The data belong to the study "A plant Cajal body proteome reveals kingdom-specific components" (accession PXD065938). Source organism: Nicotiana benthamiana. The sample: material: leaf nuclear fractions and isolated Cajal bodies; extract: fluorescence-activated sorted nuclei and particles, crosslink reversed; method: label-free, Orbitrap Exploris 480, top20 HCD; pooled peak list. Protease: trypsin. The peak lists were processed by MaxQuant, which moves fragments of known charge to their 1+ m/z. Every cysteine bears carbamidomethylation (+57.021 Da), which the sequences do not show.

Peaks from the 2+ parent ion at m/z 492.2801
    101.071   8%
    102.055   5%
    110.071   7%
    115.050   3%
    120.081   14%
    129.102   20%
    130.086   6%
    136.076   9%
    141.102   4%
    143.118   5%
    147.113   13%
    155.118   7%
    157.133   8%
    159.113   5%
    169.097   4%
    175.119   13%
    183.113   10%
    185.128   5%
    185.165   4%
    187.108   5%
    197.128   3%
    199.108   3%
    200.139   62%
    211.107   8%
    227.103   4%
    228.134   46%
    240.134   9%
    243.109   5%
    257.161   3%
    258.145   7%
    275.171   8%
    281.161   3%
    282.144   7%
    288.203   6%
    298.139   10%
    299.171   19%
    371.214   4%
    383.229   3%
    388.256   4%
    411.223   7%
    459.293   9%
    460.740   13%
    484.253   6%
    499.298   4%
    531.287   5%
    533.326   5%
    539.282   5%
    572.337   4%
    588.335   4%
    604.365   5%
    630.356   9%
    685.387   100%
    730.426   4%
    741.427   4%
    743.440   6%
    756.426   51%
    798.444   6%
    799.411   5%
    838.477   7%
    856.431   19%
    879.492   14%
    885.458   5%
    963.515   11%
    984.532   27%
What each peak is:
* 147.113 = y_1
* 275.171 = y_2
* 388.256 = y_3
* 459.293 = y_4
* 588.335 = y_5
* 685.387 = y_6
* 756.426 = y_7
* 228.134 = b_2
* 299.171 = b_3
* 129.102 = y_1-H2O
* 130.086 = y_1-NH3
* 257.161 = y_2-H2O
* 258.145 = y_2-NH3
* 211.107 = b_2-NH3
* 281.161 = b_3-H2O
* 282.144 = b_3-NH3
* 200.139 = a_2
* 141.102 = internal AP-CO
* 157.133 = internal LA-CO
* 169.097 = internal AP
* 185.128 = internal LA
* 199.108 = internal PE-CO
* 227.103 = internal PE
* 298.139 = internal APE
* 411.223 = internal LAPE
* 539.282 = internal PEALQ
* 101.071 = imm(Q)
* 102.055 = imm(E)
Interpretation: NLAPEALQK
Confidence: 99%
Precursor error: +0.9 ppm
Explained intensity: 62%
Cleavages seen: 7 of 8
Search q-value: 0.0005
Precursor neutral mass: 982.546 Da
Order taken from the database: N1-L2